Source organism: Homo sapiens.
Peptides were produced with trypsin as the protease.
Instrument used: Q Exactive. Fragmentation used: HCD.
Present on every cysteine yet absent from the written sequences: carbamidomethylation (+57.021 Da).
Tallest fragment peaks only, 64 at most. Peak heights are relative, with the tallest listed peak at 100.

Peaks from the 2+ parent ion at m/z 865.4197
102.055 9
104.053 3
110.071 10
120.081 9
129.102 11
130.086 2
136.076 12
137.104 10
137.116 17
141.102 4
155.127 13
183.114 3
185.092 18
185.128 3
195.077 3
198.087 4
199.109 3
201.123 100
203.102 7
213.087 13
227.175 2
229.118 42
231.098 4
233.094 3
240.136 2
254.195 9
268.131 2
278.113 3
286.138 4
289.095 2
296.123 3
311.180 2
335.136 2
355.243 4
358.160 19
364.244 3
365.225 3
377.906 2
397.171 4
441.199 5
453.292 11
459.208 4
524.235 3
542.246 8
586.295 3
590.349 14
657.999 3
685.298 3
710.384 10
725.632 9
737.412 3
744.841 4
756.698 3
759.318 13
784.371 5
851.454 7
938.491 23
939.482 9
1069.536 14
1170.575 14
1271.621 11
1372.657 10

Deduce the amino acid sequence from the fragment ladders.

Precursor (2+) at m/z 865.4197: neutral mass 1728.825 Da.

y series, reading in from the C-terminus, initial value water plus a proton (19.018):
y1 155.127: +136.109 = K(+8.01)
y2 254.195: +99.068 = V
y4 453.292: +199.097 = perhaps A + Q (order unknown)
y5 590.349: +137.057 = H
y6 737.412: +147.063 = F
y7 851.454: +114.042 = N
y8 938.491: +87.037 = S
y9 1069.536: +131.045 = M
y10 1170.575: +101.039 = T
y11 1271.621: +101.046 = T
y12 1372.657: +101.036 = T
From the last y ion to the whole peptide (MH+): 357.18 = residues left unassigned

b ions: N-terminus first, starting mass one proton (1.007):
b2 229.118: +228.111 = perhaps D + L/I, or E + V, or M + P (order unknown)
b3 358.160: +129.042 = E
b4 459.208: +101.048 = T

Result: [gap 228.111]ETTTMSNFH[gap 199.097]VK[+8.0142], incomplete where a mass is shown.

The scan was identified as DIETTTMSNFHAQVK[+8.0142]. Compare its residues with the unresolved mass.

The gap of 228.111 is DI, calculated 228.111.
The gap of 199.097 is AQ, calculated 199.096.
Whole peptide: calculated 1728.823 Da, measured 1728.825.

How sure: 0.99
Ion assignments: 155.127 y1; 254.195 y2; 453.292 y4; 590.349 y5; 737.412 y6; 851.454 y7; 938.491 y8; 1069.536 y9; 1170.575 y10; 1271.621 y11; 1372.657 y12; 229.118 b2; 358.160 b3; 459.208 b4; 137.116 y1-H2O; 364.244 y3-H2O; 365.225 y3-NH3; 441.199 b4-H2O; 542.246 b5-H2O; 201.123 a2; 185.092 int TT-H2O; 203.102 int TT; 213.087 int ET-H2O; 231.098 int ET; 233.094 int TM; 102.055 immonium E; 104.053 immonium M; 110.071 immonium H; 120.081 immonium F